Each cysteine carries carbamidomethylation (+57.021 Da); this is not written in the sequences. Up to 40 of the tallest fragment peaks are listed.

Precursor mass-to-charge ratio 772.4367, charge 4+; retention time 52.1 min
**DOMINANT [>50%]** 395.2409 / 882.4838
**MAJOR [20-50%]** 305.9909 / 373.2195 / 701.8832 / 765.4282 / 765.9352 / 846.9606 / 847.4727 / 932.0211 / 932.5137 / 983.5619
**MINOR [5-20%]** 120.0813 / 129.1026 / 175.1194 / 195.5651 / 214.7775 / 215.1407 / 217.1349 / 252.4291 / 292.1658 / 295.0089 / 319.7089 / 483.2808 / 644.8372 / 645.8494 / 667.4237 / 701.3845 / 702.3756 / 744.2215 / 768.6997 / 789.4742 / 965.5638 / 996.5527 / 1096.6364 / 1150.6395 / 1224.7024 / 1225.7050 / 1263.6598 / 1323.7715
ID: AIQRVVGSATLQVAYKLGNNVDFRIPTR
Assignment confidence: 90%
Mods: none
Formula: C137H228N42O39
Error: +0.9 ppm
Intensity explained: 64%
Cleavages seen: 12 of 27
Protein: Collagen alpha-1(IX) chain (COL9A1, P20849)
Protein positions: 73-100
Species: Homo sapiens
Neutral mass: 3085.718 Da
Peak assignments: {"Imm-F": 120.0813, "y(1)": 175.1194, "TL internal": 215.1407, "YK internal": 292.1658, "y(3)": 373.2195, "y(6)++": 395.2409, "b(10)-H2O++": 483.2808, "y(11)++": 644.8372, "b(6)": 667.4237, "y(12)++": 701.3845, "y(13)++": 765.4282, "y(13)++ M+1": 765.9352, "y(6)": 789.4742, "y(14)++": 846.9606, "y(15)++": 882.4838, "y(16)++": 932.0211, "b(10)-H2O": 965.5638, "b(10)": 983.5619, "b(11)": 1096.6364, "b(12)": 1224.7024, "b(13)": 1323.7715}

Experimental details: This one is from Homo sapiens. The protein sample was treated with trypsin for digestion. The spectra were recorded with HCD fragmentation.